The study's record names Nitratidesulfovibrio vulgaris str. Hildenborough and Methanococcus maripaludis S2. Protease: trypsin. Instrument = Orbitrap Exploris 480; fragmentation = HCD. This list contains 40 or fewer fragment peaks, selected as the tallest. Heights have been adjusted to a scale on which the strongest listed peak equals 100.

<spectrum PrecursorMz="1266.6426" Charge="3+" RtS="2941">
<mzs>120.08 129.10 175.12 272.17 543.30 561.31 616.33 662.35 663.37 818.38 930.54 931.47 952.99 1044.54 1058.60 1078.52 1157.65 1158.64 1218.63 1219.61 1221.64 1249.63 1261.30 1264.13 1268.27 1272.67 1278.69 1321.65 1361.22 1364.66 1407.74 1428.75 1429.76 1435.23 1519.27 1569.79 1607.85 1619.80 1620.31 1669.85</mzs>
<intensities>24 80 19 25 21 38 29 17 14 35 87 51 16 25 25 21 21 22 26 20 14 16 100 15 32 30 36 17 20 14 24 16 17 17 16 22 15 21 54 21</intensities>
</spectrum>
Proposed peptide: EGFKVTTAEDGLDGLEKLYSSEGVDLIISDVNMPR
Chance of being right: 0.90
Alternative assignments: none found
Theoretical neutral mass: 3796.8717 Da
Mass error: +9.0 ppm
Share of listed intensity explained: 36%
Backbone bonds with an ion: 12 of 34
Organism: Nitratidesulfovibrio vulgaris
Precursor neutral mass: 3796.906 Da
Order not shown by the fragments: E1-V5, T7-D10, G11-E22, G23-V24, S29-D30, V31-M33
Ion assignments: 175.12 y_1; 272.17 y_2; 616.33 y_5; 818.38 y_7; 931.47 y_8; 1044.54 y_9; 1157.65 y_10; 1272.67 y_11; 1428.75 y_13; 561.31 b_5; 662.35 b_6; 1078.52 b_10; 543.30 b_5-H2O; 120.08 immonium F; 1158.64 y_10 isotope; 1429.76 y_13 isotope